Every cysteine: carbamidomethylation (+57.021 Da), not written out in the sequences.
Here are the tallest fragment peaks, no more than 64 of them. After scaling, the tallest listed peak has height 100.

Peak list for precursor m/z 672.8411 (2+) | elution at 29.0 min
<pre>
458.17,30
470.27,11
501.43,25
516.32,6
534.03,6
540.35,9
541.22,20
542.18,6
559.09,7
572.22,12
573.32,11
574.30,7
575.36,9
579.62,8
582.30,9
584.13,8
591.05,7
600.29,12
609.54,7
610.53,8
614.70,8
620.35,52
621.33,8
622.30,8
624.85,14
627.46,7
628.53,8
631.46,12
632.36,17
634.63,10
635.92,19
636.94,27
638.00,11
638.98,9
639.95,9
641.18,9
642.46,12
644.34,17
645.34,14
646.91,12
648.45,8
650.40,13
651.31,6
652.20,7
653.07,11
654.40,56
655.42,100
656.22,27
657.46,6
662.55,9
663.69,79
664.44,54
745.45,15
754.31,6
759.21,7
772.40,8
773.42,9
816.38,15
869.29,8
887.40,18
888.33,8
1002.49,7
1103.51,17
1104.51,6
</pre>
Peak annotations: {"573.32": "y5", "644.34": "y6", "745.45": "y7", "816.38": "y8", "1002.49": "y10", "1103.51": "y11", "600.29": "b6", "772.40": "b8", "582.30": "b6-18", "754.31": "b8-18", "458.17": "b4 or y4", "887.40": "y9 or b9", "663.69": "precursor-18(2+)", "1104.51": "y11 iso1"}
Proposed sequence: IQTDAATADPSVR (very strong)
Modifications: none
Calculated mass: 1343.6681 Da
Precursor mass error: -0.3 ppm
Cleavages seen: 6 of 12
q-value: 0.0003
Neutral mass: 1343.668 Da

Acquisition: Protease for the digest: trypsin. Tandem mass spectra were obtained by CID. Fragment masses are of low resolution, good to about 0.5 m/z.